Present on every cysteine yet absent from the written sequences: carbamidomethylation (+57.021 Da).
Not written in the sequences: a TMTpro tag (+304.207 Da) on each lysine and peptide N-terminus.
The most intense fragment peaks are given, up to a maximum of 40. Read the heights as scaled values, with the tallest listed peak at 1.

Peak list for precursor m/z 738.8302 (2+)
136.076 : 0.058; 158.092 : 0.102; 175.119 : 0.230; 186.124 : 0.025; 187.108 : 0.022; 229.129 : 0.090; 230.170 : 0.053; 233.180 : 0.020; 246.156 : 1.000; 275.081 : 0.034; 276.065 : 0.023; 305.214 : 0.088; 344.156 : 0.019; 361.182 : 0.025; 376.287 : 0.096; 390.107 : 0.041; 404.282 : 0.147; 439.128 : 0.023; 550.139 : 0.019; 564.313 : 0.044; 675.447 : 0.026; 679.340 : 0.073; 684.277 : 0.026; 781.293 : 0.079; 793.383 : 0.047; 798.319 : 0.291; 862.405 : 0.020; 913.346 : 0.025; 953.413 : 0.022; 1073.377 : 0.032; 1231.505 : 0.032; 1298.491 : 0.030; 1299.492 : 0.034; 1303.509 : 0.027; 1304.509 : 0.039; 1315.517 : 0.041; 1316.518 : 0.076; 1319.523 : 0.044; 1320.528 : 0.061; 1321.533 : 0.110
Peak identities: y2 246.156 | y6 798.319 | y1 175.119 | b1 404.282 | y1-NH3 158.092 | a1 376.287 | y2-NH3 229.129 | whole tag 305.214 | y6-NH3 781.293 | b3 679.340 | imm(Y) 136.076 | b4 793.383 | b2 564.313 | internal CDN 390.107 | internal NC 275.081 | b7 1231.505 | y8 1073.377 | y5 684.277 | y7 913.346 | y3 361.182 | internal CD 276.065 | internal CYD 439.128 | b5 953.413 | internal CDNC 550.139 | y3-NH3 344.156
Match: VCDNCYDAR, very high
PTMs: only the fixed ones
Mass error: +0.0 ppm
Intensity explained: 81%
Source protein: Zinc finger FYVE domain-containing protein 1 (Zfyve1, D4A3T4)
Species: Rattus norvegicus
Observed mass: 1475.646 Da
Residues whose order the peaks leave open: none

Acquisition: organism=Rattus norvegicus. Sample conditions: material: whole brain. Proteins were digested with trypsin. Instrument: Orbitrap Fusion; fragmentation: HCD.